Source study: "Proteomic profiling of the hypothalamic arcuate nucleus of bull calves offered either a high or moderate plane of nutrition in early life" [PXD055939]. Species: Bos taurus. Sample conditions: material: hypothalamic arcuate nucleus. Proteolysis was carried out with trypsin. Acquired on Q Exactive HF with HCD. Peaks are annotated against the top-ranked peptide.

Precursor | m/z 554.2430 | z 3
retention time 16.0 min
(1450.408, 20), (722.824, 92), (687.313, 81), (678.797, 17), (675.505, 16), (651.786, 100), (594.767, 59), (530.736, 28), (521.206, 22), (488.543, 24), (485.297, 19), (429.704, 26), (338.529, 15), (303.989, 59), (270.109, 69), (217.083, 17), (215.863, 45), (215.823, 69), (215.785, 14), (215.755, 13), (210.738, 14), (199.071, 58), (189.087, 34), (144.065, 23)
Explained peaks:
m/z 651.786: y12 2+
m/z 722.824: y14 2+
m/z 687.313: y13 2+
m/z 270.109: b3-H2O
m/z 594.767: y11 2+
m/z 199.071: b2-H2O
m/z 189.087: a2
m/z 530.736: y9 2+
m/z 429.704: y7 2+
m/z 485.297: y4
m/z 678.797: y13-NH3 2+
m/z 217.083: b2
Peptide: DTAANGASDEEDGRPR, probability 90%
Formula: C63H101N23O30; Precursor mass error: -0.8 ppm; Explained intensity: 64%; Bonds covered: 7 of 15; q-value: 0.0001; Protein match: Serine incorporator 3 (SERINC3, A4FUZ5); Position in protein: 375-390; Species: Bos taurus; Precursor neutral mass: 1659.707 Da; Order taken from the database: D1-T2, G6-A7, S8-D9, E10-D12, G13-R16